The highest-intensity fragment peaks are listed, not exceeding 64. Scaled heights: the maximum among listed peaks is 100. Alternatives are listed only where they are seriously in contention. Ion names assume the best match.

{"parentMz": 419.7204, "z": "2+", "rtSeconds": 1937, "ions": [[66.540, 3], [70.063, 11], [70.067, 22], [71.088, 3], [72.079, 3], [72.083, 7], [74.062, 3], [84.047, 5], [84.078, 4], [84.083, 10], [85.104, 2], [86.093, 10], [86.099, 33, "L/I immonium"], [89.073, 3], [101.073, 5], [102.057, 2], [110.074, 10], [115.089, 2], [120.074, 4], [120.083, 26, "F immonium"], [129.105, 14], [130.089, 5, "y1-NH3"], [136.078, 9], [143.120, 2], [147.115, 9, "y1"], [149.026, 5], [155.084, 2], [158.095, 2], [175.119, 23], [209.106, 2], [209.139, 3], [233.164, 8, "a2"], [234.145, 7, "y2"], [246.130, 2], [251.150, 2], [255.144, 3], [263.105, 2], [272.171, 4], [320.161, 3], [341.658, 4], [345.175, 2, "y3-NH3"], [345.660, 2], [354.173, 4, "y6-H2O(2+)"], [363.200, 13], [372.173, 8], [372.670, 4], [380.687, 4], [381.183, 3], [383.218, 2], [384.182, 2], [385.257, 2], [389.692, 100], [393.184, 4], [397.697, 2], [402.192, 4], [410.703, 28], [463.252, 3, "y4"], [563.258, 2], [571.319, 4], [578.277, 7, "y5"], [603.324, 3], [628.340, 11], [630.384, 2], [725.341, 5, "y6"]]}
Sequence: LFDTQSK
Probability: 0.99
Other possibilities: none
Matched intensity: 22%
Residues whose order the peaks leave open: T4-Q5

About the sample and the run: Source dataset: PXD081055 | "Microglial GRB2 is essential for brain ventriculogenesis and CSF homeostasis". The biological material was derived from Mus musculus. Conditions of this sample: material: whole brain; genotype: wild type (Grb2 fl/fl control). Proteins were digested with trypsin. How were the spectra acquired? On Q Exactive Plus, using HCD.